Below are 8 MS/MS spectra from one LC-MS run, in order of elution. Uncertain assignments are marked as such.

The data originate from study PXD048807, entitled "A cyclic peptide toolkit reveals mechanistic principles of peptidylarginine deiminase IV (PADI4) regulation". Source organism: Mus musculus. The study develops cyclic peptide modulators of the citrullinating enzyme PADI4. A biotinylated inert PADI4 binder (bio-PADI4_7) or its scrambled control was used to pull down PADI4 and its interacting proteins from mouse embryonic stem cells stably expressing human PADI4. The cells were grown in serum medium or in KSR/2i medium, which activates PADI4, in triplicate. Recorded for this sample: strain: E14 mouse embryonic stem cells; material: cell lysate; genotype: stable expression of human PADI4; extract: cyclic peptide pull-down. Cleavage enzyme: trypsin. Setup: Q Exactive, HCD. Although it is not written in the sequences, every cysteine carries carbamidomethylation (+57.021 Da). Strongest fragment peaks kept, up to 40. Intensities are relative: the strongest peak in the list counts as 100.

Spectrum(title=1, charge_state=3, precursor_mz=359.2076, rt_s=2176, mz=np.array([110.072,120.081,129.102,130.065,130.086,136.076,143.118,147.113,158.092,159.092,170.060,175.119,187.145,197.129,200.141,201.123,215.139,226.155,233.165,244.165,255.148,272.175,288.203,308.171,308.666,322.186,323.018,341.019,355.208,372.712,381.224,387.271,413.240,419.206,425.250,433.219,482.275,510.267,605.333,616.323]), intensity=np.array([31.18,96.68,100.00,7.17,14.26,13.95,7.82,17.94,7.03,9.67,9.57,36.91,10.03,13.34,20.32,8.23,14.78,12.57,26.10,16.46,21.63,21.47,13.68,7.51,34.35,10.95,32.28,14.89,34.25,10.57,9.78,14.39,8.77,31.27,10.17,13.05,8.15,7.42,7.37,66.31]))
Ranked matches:
  FIAKPCALR 99%
Monoisotopic mass: 1074.6008 Da
Mass error: +0.1 ppm
Species: Mus musculus
Order not shown by the fragments: F1-A3, P5-A7
Ion assignments: immonium F = 120.081 | y1-NH3 = 158.092 | y1 = 175.119 | a2 = 233.165 | y2 = 288.203 | y5 2+ = 308.666 | y6 2+ = 372.712 | y5 = 616.323

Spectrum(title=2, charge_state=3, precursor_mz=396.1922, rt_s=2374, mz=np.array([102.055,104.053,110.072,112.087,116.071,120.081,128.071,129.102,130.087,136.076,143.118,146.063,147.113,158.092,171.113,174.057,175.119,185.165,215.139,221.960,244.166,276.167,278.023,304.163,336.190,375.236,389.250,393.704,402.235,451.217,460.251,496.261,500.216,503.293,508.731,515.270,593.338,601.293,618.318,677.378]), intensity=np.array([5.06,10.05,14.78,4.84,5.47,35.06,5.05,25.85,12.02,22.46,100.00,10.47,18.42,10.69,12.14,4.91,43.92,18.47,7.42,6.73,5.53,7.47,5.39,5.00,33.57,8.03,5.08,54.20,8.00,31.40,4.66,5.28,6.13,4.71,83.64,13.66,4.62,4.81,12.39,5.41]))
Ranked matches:
  GLDDDRGPWR 95%
Monoisotopic mass: 1185.5527 Da
Mass error: +1.8 ppm
Species: Mus musculus
Order not shown by the fragments: G1-L2, G7-W9
Ion assignments: immonium R-NH3 = 112.087 | a2 = 143.118 | y1-NH3 = 158.092 | b2 = 171.113 | y1 = 175.119 | y5 2+ = 336.190 | y6 2+ = 393.704 | y7 2+ = 451.217 | y8-NH3 2+ = 500.216 | y8 2+ = 508.731 | y4 = 515.270

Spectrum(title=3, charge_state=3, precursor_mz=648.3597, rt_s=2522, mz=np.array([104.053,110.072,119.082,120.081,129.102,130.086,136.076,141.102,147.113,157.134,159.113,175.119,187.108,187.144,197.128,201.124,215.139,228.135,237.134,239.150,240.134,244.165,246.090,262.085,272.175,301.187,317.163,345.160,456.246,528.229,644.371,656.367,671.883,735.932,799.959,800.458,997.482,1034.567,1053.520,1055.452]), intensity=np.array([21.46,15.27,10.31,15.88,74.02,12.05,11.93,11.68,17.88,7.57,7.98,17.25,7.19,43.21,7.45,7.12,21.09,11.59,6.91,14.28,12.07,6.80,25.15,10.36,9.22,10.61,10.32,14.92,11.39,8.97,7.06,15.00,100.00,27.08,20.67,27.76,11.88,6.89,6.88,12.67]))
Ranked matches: unidentified

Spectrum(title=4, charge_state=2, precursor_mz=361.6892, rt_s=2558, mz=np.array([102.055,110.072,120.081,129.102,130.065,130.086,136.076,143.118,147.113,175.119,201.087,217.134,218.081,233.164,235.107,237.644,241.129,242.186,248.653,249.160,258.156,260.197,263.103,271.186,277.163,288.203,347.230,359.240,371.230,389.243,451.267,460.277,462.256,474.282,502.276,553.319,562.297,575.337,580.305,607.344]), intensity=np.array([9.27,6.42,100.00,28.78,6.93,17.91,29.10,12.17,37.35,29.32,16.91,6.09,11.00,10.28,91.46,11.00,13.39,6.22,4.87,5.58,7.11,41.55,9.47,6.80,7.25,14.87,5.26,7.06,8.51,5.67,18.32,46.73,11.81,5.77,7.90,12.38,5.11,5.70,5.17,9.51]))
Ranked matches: none found

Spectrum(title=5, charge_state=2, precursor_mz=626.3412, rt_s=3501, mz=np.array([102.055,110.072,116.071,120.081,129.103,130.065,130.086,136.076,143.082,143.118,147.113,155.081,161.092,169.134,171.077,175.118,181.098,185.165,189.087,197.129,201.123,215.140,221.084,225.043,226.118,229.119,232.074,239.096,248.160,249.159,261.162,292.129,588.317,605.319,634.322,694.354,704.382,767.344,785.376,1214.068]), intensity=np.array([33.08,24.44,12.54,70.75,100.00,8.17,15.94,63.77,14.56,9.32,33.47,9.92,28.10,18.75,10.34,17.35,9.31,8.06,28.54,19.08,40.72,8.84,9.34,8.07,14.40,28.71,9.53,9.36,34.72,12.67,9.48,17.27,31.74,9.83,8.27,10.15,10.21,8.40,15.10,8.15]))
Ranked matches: no peptide assigned

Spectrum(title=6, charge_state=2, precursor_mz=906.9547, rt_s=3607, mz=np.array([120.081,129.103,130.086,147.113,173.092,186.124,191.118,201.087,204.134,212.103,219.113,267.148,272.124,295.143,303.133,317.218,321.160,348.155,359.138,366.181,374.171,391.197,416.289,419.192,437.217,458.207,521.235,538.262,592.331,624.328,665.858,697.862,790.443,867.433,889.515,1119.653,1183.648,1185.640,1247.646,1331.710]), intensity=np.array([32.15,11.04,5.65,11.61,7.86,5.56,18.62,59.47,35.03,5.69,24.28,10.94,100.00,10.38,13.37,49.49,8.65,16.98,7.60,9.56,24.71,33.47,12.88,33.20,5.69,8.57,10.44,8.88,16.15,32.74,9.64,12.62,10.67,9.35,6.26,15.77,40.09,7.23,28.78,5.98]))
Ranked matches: not identified

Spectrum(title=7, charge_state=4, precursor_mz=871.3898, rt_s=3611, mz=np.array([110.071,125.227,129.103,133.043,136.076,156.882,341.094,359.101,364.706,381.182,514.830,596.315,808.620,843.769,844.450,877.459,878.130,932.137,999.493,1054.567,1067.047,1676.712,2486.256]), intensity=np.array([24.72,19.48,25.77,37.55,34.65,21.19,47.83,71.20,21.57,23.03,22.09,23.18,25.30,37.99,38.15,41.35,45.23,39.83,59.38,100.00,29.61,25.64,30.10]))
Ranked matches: no peptide assigned

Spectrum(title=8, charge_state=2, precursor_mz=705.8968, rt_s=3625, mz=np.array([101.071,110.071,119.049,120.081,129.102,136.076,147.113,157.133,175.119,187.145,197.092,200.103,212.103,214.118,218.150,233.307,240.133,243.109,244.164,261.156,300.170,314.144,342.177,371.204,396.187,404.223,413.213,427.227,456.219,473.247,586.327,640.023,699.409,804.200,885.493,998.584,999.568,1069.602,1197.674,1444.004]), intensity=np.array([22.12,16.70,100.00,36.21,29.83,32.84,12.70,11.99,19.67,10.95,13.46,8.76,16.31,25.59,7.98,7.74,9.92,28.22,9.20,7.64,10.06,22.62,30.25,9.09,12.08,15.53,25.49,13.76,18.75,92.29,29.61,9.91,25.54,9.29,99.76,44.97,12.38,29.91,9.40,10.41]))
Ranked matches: unassigned